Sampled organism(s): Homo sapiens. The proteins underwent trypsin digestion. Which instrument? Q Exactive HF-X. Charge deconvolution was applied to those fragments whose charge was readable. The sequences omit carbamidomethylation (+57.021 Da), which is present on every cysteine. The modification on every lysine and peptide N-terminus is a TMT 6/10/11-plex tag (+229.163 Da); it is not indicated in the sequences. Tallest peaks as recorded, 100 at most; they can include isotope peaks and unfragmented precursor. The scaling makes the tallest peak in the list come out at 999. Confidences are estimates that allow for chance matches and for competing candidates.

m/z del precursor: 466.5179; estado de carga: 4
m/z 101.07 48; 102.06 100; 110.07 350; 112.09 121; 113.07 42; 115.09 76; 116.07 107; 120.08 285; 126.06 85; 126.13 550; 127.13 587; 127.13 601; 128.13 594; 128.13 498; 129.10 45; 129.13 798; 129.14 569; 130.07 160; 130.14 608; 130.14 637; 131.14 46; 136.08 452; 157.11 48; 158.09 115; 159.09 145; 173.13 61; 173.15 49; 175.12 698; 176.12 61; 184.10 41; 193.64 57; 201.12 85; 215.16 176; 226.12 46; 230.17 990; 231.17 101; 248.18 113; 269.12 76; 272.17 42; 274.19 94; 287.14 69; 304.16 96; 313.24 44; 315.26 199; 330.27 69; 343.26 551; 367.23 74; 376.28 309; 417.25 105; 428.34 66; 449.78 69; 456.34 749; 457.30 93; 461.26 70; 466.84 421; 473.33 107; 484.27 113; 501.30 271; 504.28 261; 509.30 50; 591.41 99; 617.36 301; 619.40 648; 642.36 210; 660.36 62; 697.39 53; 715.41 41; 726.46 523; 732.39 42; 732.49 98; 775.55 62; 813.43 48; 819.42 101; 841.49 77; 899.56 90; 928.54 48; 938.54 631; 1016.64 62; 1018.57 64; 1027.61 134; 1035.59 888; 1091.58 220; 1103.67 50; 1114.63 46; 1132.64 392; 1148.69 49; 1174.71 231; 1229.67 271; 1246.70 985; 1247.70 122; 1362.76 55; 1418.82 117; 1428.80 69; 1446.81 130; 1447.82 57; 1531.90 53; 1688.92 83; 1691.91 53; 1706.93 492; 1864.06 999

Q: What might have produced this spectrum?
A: RDWKSDLSLER, 99%

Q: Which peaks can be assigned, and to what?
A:
230.17 tag ion
1246.70 b6
129.13 reporter
175.12 y1
130.14 reporter
130.14 reporter
127.13 reporter
128.13 reporter
127.13 reporter
129.14 reporter
126.13 reporter
128.13 reporter
617.36 y5
1229.67 b6-NH3
501.30 b2
504.28 y4
159.09 imm(W)
1027.61 b4-NH3
1446.81 b8
1247.70 b6 isotope
112.09 imm(R-NH3)
1418.82 a8
158.09 y1-NH3
484.27 b2-NH3
417.25 y3
819.42 y7
231.17 tag ion isotope
102.06 imm(E)
304.16 y2
287.14 y2-NH3
1428.80 b8-H2O
176.12 y1 isotope
1447.82 b8 isotope
193.64 b1 2+
1362.76 y9
157.11 y1-H2O
131.14 reporter
1114.63 b5-NH3
732.39 y6